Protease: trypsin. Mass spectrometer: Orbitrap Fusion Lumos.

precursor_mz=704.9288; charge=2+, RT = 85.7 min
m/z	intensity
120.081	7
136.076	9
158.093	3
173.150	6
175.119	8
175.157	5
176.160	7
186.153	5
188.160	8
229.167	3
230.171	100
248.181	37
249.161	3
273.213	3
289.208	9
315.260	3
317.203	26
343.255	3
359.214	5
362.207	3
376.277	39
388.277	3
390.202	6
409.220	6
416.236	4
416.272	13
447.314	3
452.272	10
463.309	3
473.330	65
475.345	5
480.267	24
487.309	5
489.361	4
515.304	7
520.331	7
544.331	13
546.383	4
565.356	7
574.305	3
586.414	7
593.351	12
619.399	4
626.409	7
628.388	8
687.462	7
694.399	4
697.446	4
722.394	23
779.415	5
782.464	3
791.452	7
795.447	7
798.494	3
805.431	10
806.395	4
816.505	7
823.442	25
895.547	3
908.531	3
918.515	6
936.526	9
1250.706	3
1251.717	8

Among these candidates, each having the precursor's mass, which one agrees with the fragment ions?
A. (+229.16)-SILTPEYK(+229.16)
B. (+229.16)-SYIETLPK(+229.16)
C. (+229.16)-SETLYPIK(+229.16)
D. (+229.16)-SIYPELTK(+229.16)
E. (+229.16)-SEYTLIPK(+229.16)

B

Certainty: confident
Peak annotations: 136.08 is Imm-Y; 230.17 is intact tag; 289.21 is a1; 317.20 is b1; 376.28 is y1; 452.27 is a2; 473.33 is y2; 480.27 is b2; 565.36 is a3; 586.41 is y3; 593.35 is b3; 687.46 is y4; 694.40 is a4; 722.39 is b4; 795.45 is a5; 798.49 is y5-H2O; 805.43 is b5-H2O; 816.51 is y5; 823.44 is b5; 908.53 is a6; 918.52 is b6-H2O; 936.53 is b6